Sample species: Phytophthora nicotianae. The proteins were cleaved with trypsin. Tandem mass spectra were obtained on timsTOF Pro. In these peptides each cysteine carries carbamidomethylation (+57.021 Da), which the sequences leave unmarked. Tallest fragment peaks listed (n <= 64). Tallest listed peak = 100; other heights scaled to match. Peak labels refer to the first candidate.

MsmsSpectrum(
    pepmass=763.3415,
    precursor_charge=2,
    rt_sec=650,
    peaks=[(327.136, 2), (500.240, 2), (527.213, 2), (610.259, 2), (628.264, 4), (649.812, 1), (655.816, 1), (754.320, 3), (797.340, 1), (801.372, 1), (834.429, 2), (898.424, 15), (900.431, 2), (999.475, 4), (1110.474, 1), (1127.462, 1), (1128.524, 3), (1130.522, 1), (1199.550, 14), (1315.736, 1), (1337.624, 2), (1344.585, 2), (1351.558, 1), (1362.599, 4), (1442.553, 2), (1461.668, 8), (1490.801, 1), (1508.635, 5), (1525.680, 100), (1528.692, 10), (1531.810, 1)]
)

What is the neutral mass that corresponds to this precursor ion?
With 1.00728 as the proton mass, (m/z − 1.00728) × 2 = 1524.668 Da.

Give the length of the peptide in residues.
12 residues.

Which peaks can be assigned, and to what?
801.37 -> y(6), 898.42 -> y(7), 999.48 -> y(8), 500.24 -> y(8)^2, 1128.52 -> y(9), 1199.55 -> y(10), 1362.60 -> y(11), 327.14 -> b(2), 527.21 -> b(4), 628.26 -> b(5), 1351.56 -> b(11), 834.43 -> y(7)-CH4SO, 610.26 -> b(5)-H2O, 1525.68 -> parent

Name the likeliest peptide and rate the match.
YYAETPDVM[+15.9949]QHR (high, 99%)

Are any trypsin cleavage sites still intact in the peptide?
It has none.

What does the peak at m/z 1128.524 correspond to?
The signal at m/z 1128.524 corresponds to y(9), namely the last 9 residues (ETPDVMQHR), charge 1+.

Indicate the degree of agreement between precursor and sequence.
Calculated m/z 763.3406 implies an error of +1.1 ppm.